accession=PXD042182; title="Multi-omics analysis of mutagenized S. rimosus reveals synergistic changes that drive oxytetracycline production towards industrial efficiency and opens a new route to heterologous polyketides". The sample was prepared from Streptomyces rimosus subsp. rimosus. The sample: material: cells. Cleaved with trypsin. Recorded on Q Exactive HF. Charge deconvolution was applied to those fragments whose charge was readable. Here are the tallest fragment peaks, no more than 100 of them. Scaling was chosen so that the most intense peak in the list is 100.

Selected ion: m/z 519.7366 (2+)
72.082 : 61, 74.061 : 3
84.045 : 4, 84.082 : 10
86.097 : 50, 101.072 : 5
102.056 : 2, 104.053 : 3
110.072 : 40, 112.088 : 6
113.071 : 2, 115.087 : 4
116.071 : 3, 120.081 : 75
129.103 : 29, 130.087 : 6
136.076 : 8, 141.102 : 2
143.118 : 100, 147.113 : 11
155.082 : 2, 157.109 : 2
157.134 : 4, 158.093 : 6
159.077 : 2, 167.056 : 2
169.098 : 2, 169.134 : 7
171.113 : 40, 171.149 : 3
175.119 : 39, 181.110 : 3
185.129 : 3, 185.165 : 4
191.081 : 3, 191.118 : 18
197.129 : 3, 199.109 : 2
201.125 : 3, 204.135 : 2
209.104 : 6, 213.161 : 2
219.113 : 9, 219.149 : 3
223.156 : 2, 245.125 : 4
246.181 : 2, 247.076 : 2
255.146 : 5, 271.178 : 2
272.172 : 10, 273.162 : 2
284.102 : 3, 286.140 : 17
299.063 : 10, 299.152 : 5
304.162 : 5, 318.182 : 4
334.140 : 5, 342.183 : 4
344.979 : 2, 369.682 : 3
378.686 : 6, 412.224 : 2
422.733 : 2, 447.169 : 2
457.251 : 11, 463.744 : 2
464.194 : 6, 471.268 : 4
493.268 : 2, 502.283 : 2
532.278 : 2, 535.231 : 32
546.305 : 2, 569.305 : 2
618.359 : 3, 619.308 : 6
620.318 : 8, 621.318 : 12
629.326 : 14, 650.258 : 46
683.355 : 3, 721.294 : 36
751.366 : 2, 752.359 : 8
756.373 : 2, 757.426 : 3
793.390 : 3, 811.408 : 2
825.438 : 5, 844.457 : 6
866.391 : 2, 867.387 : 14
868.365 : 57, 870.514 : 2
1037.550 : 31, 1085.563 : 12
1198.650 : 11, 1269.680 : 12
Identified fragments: {"y1": 175.119, "y2": 304.162, "y3": 464.194, "y4": 535.231, "y5": 650.258, "y6": 721.294, "y7": 868.365, "b2": 171.113, "b3": 318.182, "y1-H2O": 157.109, "y1-NH3": 158.093, "y3-NH3": 447.169, "a2": 143.118, "internal-FA-CO": 191.118, "internal-FA": 219.113, "internal-FAD": 334.140, "imm(V)": 72.082, "imm(E-H2O)": 84.045, "imm(E)": 102.056, "imm(R-NH3)": 112.088, "imm(F)": 120.081}
Proposed peptide: AVFADAC(+57.02)ER - 99%
Modified residues: carbamidomethylation on C7 | Theoretical neutral mass: 1037.4600 Da | Mass error: -1.3 ppm | Protein match: Probable M18 family aminopeptidase 2 (apeB, A0ABY3Z2E8) | Species: Streptomyces rimosus | Neutral mass: 1037.459 Da | Order not shown by the fragments: A1-V2